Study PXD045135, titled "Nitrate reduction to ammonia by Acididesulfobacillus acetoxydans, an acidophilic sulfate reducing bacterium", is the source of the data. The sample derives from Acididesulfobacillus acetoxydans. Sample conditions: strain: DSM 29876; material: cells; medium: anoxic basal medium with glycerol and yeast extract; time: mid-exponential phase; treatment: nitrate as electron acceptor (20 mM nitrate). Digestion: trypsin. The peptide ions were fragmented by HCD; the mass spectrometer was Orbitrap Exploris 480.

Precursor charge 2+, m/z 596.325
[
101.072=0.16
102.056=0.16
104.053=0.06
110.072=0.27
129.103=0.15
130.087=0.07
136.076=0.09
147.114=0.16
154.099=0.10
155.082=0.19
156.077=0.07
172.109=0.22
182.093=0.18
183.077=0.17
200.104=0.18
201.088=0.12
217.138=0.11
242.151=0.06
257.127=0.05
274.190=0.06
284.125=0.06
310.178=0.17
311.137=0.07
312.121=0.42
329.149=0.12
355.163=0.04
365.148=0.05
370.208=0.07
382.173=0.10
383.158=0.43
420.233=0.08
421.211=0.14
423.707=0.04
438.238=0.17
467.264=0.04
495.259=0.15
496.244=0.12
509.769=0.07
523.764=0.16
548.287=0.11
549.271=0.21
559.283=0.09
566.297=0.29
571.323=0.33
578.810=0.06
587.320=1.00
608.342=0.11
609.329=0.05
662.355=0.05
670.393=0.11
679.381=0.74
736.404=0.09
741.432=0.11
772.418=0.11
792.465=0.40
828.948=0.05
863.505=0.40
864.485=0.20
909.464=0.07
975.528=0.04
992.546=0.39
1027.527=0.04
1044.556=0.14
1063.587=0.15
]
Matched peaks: 587.320 precursor-H2O^2 | 679.381 y(5) | 383.158 b(4)-NH3 | 312.121 b(3)-NH3 | 863.505 y(7) | 792.465 y(6) | 992.546 y(8) | 566.297 y(4) | 172.109 a(2) | 549.271 y(4)-NH3 | 200.104 b(2) | 182.093 b(2)-H2O | 310.178 y(2) | 183.077 b(2)-NH3 | 438.238 y(3) | 102.056 Imm-E | 147.114 y(1) | 101.072 a(1) | 495.259 b(5)-H2O | 129.103 y(1)-H2O | 1063.587 y(9) | 421.211 y(3)-NH3 | 496.244 b(5)-NH3 | 201.088 internal AE | 329.149 b(3) | 548.287 y(4)-H2O | 608.342 b(6)-H2O | 382.173 b(4)-H2O | 736.404 b(7)-H2O | 136.076 Imm-Y | 370.208 internal LQQ | 311.137 b(3)-H2O | 130.087 y(1)-NH3 | 242.151 internal LQ | 662.355 y(5)-NH3 | 609.329 b(6)-NH3 | 257.127 internal QQ | 1027.527 b(9)-H2O | 975.528 y(8)-NH3
Rank 1: QAEALLQQYK (almost certain, 99%)
Calculated monoisotopic mass: 1190.6295 Da
Bonds covered: 9 of 9
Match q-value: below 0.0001
Taxon: Acididesulfobacillus acetoxydans
Probable second peptide in the scan: GTLHWVSAGHAVPAEVR, charge 3, m/z 596.32; its peaks: 274.190 y(2) | 571.323 y(5) | 670.393 y(6) | 741.432 y(7) | 909.464 b(9)